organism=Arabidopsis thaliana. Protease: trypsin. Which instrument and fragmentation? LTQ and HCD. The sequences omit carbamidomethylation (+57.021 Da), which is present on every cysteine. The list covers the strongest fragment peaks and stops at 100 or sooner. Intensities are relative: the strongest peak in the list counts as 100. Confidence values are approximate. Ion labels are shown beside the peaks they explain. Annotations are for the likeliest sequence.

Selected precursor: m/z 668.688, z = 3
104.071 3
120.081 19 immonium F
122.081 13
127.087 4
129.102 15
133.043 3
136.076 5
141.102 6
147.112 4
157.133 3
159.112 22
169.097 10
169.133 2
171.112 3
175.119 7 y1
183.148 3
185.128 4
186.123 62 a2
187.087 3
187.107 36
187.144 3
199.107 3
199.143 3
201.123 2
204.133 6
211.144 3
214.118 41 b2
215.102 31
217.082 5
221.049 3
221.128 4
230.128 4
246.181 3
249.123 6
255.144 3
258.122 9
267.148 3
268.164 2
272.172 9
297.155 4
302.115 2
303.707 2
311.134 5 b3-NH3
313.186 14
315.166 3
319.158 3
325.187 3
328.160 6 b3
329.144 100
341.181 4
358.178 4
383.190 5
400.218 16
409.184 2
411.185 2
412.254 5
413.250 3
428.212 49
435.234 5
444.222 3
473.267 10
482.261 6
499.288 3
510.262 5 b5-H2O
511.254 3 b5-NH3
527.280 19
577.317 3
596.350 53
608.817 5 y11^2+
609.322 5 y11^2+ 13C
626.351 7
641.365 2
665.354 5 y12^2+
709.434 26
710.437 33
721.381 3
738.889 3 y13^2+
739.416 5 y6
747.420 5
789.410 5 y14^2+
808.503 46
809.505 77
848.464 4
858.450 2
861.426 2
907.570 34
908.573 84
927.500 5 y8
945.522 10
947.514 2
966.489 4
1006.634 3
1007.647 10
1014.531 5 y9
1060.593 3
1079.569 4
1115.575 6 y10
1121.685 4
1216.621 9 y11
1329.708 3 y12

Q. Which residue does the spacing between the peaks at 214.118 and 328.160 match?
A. They sit 114.042 apart, and that matches asparagine (N) (residue mass 114.043).

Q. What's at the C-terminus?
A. The residue is arginine (R).

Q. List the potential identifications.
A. NVNVTFLTTSSTHNSILR
Confidence: 99%
Other candidates: none close
Probably co-isolated: DVNVVVIPAGVPR, 2+, precursor 667.89. Ions: 215.102 = b2; 272.172 = y2; 329.144 = b3; 428.212 = b4; 527.280 = b5; 596.350 = y6; 626.351 = b6; 709.434 = y7; 808.503 = y8; 907.570 = y9; 1006.634 = y10